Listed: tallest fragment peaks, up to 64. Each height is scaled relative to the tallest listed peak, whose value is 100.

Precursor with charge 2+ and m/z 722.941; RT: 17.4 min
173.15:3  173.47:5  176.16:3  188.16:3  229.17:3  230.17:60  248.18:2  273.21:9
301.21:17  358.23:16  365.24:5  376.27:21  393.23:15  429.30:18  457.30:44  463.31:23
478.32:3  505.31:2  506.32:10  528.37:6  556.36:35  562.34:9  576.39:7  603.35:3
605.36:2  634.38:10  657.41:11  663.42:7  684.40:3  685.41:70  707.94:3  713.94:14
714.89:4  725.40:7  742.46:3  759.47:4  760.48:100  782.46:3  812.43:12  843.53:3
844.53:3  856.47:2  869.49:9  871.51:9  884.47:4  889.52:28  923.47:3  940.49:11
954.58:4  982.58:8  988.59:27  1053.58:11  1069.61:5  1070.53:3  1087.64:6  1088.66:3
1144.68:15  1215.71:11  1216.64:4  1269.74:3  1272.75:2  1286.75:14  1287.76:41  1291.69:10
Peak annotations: 376.27 (y1 +K[+229.1629]), 463.31 (y2 +S), 576.39 (y3 +I), 663.42 (y4 +S), 760.48 (y5 +P), 889.52 (y6 +E), 988.59 (y7 +V), 1144.68 (y9 +GV), 301.21 (b1 +[+229.1629]-A), 358.23 (b2 +G), 457.30 (b3 +V), 556.36 (b4 +V), 685.41 (b5 +E), 782.46 (b6 +P), 869.49 (b7 +S), 982.58 (b8 +I), 1069.61 (b9 +S), 742.46 (y5-H2O), 871.51 (y6-H2O), 273.21 (a1), 429.30 (a3), 528.37 (a4), 657.41 (a5), 954.58 (a8), 713.94 (parent-H2O²⁺), 230.17 (cleaved tag)
Interpretation: [+229.1629]-AGVVEPSISK[+229.1629]
ID confidence: 99%
Mods: a TMT 6/10/11-plex tag on the N-terminus and a TMT 6/10/11-plex tag on K10
Chemical formula: C59[13C]8H115N13[15N]2O19
Calculated mass: 1443.8703 Da
From protein: T-complex protein 1 subunit alpha (CTHT_0036130, G0S7A2)
Residues: 521-530
Protein's organism: Chaetomium thermophilum
Residues whose order the peaks leave open: none
Probable second peptide in the scan: [+229.1629]-YIQSYGEK[+229.1629] (2+, m/z 723.40): 506.32 (b2), 562.34 (y3), 634.38 (b3), 725.40 (y4), 812.43 (y5), 884.47 (b5), 940.49 (y6), 1053.58 (y7), 1070.53 (b7)

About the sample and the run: The sample was sourced from Thermochaetoides thermophila. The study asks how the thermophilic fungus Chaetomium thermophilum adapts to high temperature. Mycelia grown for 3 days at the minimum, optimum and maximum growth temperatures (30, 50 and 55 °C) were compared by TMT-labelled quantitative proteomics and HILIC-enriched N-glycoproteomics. Conditions of this sample: strain: CGMCC 3.17990; material: mycelium; medium: CCM medium; time: 3 days growth; temperature: 30, 50 and 55 °C mixed in one TMT set; fraction: 5. The protease used was trypsin. Instrument: Q Exactive Plus (fragmentation by HCD).